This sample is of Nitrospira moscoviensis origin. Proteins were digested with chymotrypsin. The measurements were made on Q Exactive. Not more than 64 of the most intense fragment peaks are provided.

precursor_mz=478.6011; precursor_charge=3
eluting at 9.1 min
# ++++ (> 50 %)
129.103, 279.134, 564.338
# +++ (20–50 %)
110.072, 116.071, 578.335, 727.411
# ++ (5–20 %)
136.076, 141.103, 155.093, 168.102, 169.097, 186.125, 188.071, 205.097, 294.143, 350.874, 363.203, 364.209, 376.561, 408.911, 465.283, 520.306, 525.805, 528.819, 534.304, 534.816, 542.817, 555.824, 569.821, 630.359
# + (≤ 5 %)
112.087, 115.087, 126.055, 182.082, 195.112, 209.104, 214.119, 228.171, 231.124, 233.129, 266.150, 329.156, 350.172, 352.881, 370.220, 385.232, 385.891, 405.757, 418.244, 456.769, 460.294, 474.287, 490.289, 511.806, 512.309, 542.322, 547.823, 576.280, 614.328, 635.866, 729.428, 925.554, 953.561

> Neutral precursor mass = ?
The value is 1432.781 Da, the product of (m/z − 1.00728) and 3.

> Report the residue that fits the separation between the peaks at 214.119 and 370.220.
Observed 156.101, residue mass 156.101, matched to arginine (R).

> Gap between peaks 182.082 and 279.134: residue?
Measured gap 97.052 versus residue mass 97.053: a match to proline (P).

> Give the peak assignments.
182.082  y(1) +Y
279.134  y(2) +P
350.172  y(3) +A
214.119  b(2) +NV
370.220  b(3) +R
405.757  b(7)(2+)
474.287  b(8)(2+) +H
542.817  b(9)(2+) +H
578.335  b(10)(2+) +A
465.283  b(8)-H2O(2+)
534.304  b(9)-NH3(2+)
569.821  b(10)-NH3(2+)
186.125  a(2)
110.072  immonium H
112.087  immonium R-NH3
136.076  immonium Y

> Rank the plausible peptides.
NVRVGRKHHAPY
Probability: 0.99

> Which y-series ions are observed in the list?
y1, y2 and y3.

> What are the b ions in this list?
b2, b3, b7, b8, b9 and b10.